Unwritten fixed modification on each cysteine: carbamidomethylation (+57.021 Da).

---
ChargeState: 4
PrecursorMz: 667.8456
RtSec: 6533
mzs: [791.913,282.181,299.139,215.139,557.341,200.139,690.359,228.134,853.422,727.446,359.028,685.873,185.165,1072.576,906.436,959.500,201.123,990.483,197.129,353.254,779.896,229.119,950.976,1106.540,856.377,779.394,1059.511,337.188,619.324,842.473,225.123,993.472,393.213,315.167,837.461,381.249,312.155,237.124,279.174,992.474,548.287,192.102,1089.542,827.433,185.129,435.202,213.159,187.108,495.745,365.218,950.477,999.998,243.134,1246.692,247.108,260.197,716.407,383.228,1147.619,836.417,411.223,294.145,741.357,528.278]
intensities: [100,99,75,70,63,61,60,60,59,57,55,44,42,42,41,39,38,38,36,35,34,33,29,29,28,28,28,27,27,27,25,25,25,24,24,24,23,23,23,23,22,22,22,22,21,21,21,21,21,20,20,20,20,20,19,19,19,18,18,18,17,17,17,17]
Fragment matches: 260.197: y2 +LK; 548.287: y5 +CGA; 619.324: y6 +A; 690.359: y7 +A; 853.422: y8 +Y; 990.483: y9 +H; 495.745: y9²⁺; 1089.542: y10 +V; 779.394: y14²⁺; 836.417: y15²⁺ +N; 950.477: y17²⁺ +LD; 1059.511: y19²⁺ +SM; 779.896: y14²⁺ 13C; 950.976: y17²⁺ 13C
Ranked matches: {"GIPALVSMLDNPNKEVHYAACGALK": 0.90}
Mass error: +0.8 ppm
Matched intensity: 20%
Bond coverage: 11 of 24
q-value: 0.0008
Neutral mass: 2667.353 Da

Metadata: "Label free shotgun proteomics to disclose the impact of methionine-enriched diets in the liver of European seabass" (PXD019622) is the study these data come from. The sample was prepared from Dicentrarchus labrax. Experimental condition: material: liver; time: 85 days of feeding. The proteins were cleaved with trypsin. Acquired on Q Exactive.